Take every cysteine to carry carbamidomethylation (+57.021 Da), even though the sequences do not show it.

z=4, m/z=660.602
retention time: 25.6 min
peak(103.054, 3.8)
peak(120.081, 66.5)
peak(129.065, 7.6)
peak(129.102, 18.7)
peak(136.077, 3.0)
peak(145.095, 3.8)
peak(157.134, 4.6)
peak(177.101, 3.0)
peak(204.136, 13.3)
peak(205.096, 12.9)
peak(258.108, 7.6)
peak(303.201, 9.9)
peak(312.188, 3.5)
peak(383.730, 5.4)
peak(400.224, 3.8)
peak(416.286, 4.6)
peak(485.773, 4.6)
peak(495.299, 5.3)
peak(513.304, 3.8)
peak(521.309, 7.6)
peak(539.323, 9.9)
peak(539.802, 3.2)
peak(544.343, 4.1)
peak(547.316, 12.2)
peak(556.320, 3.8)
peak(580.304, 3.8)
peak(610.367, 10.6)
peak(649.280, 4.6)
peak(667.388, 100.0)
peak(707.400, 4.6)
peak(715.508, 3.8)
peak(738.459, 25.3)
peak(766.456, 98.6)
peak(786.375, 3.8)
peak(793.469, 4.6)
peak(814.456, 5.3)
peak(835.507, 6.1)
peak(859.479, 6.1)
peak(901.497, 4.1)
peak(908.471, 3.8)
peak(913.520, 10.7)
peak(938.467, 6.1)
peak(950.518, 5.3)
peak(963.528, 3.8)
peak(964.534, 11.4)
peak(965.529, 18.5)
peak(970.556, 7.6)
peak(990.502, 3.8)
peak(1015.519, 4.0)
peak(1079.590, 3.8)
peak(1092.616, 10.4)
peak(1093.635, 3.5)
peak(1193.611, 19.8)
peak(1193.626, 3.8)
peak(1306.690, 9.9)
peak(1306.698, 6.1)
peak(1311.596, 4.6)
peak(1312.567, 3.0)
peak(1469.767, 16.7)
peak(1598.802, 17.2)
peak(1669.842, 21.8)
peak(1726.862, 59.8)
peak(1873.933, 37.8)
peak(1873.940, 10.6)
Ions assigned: y2 204.14, y3 303.20, y4 416.29, y5 544.34, y6 707.40, y7 835.51, y8 950.52, y9^2 539.80, y10 1193.61, y11 1306.70, y12 1469.77, y13 1598.80, y14 1669.84, y15 1726.86, y16 1873.93, y18^2 1015.52, b5 539.32, b6 610.37, b7 667.39, b8 766.46, b8^2 383.73, b9 913.52, b10 970.56, b10^2 485.77, y1-18 129.10, a8 738.46, int. AG 129.07, int. FG-28 177.10, int. FG 205.10, int. GAE 258.11, imm. F 120.08, imm. Y 136.08
Call: ARPITAGVFGAEYLDQDKYQLVGK
Reliability: 99%
PTMs: none
Monoisotopic mass: 2638.3755 Da
Matched intensity: 77%
Precursor neutral mass: 2638.379 Da
Order not shown by the fragments: A1-T5, G23-K24

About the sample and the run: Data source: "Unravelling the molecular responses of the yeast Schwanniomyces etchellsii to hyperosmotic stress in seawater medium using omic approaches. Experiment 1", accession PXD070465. Conditions of this sample: organism: Schwanniomyces etchellsii; strain: CECT 11406; material: yeast cells. Enzymatic digestion was performed using trypsin. The spectra were recorded on TripleTOF 6600+.